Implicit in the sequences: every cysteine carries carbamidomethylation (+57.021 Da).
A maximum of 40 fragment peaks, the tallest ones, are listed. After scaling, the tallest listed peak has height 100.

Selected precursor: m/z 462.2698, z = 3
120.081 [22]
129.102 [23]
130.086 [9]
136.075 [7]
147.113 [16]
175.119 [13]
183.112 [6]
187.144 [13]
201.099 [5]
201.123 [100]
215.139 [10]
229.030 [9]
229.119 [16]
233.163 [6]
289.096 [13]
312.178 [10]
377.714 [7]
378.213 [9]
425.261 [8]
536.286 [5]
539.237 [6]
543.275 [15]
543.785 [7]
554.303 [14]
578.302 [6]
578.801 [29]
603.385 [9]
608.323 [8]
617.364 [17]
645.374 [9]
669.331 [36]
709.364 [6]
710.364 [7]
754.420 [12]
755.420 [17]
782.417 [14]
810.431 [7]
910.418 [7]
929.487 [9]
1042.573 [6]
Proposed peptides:
1) KTILFIDEIHR (very high, 99%)
Calculated mass: 1383.7874 Da | Intensity explained: 26% | Bond coverage: 8 of 10 | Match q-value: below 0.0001 | Protein: ATPase WRNIP1 (WRNIP1, Q96S55) | Residues: 322-332 | Protein's organism: Homo sapiens | Precursor neutral mass: 1383.788 Da | Order not shown by the fragments: K1-I3
Peak assignments: 120.081 F immonium | 175.119 y1 | 312.178 y2 | 425.261 y3 | 554.303 y4 | 603.385 b5 | 669.331 y5 | 782.417 y6 | 929.487 y7 | 1042.573 y8

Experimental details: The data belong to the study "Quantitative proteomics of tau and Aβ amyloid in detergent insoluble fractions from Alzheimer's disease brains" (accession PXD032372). The biological source of the sample is Homo sapiens. Conditions of this sample: material: frontal cortex; clinical group: Alzheimer's disease. Proteins were cut into peptides with trypsin. Acquired on Orbitrap Eclipse with HCD.